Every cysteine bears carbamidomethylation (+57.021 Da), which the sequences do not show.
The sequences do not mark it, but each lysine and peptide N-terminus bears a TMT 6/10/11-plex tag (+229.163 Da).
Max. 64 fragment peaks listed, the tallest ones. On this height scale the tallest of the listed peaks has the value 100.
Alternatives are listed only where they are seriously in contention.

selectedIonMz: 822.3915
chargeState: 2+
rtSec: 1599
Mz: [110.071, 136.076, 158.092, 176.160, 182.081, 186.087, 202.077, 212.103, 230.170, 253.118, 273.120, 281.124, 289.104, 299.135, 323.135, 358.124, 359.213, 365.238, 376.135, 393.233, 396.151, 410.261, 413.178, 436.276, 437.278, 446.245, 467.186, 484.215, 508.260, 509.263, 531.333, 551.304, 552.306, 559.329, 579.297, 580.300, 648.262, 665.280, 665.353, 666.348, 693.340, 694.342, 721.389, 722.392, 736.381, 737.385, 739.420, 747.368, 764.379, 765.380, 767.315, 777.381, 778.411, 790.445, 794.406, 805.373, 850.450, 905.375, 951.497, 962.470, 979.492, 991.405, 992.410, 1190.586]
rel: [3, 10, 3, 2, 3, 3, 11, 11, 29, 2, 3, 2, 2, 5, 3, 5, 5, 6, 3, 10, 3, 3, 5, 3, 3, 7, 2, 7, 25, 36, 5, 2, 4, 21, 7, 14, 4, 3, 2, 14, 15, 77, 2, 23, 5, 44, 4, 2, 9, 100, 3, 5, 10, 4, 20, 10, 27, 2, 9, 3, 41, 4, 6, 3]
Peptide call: ESLYQEPNSNAY
Certainty: 99%
Formula: C69[13C]4H107N16[15N]O26
Mass error: +0.4 ppm
Bond coverage: 9 of 11
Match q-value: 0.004
Observed mass: 1642.768 Da
Specificity: one end was not made by the enzyme
Marked peaks:
y1+	182.08
y2+	253.12
b1+	359.21
b2+	446.25
b3+	559.33
b4+	722.39
b5+	850.45
b6+	979.49
b8+	1190.59
y6-NH3+	648.26
b6-NH3+	962.47
a3+	531.33
a6+	951.50
int(SNA)	273.12
int(PNS-H2O)	281.12
int(PNS)	299.14
int(PNSN)	413.18
int(PNSNA)	484.22
immonium Y	136.08
whole tag	230.17

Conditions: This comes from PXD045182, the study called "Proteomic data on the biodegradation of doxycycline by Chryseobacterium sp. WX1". The sample was prepared from Chryseobacterium sp. P567. Experimental condition: strain: WX1; material: cells; time: 24 h; medium: doxycycline degradation medium. Cleavage enzyme: trypsin. Spectra from Orbitrap Exploris 480, fragmentation method HCD.